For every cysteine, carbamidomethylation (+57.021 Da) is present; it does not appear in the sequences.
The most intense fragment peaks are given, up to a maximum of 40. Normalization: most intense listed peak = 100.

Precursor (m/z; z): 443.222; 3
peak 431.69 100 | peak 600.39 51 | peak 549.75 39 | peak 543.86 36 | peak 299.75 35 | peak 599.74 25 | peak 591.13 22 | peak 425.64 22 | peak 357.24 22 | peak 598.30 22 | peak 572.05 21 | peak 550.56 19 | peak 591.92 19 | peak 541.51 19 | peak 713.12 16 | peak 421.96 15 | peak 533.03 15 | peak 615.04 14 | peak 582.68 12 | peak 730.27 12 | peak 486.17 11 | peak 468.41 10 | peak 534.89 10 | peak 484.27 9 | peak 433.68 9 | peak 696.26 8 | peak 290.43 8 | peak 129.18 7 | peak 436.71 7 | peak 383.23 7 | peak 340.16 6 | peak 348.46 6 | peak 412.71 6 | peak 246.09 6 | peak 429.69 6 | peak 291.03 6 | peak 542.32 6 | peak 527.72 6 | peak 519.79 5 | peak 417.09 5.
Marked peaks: y2 at 246.09 | y5 2+ at 299.75 | b3-NH3 at 340.16 | y6 2+ or b3 at 357.24 | y3 at 383.23 | y7-H2O 2+ at 412.71 | y7 2+ at 421.96 | y4 at 484.27 | b4 or y8 2+ at 486.17 | y9-H2O 2+ at 534.89 | b9 2+ at 541.51 | y9 2+ at 543.86 | b10-NH3 2+ or b10-H2O 2+ at 582.68 | b10 2+ or y10-H2O 2+ at 591.13 | y5 at 598.30 | y10 2+ at 600.39 | y6-NH3 at 696.26 | b6 at 730.27
Candidate sequences:
1. KLDEEDNTHVK | almost certain
Molecular formula: C55H90N16O22
Monoisotopic mass: 1326.6416 Da
Intensity explained: 45%
Bonds covered: 7 of 10
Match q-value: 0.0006
Protein: Zinc transport system ATP-binding protein (C8U37_10355, A0A2T5IPB9)
Observed mass: 1326.644 Da
Order not shown by the fragments: D3-E4, E5-D6, V10-K11

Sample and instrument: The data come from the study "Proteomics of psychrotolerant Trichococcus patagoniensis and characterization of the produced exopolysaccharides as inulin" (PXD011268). The sample analysed here came from Trichococcus patagoniensis. Experimental condition: strain: DSM 18806T; material: cells; treatment: growth at 30 °C; extract: French press lysate, in-gel tryptic digest; fraction: gel slice c. Digestion: trypsin. The spectra come from LTQ Orbitrap, and fragmentation was by CID. Fragment m/z values are accurate only to about 0.5.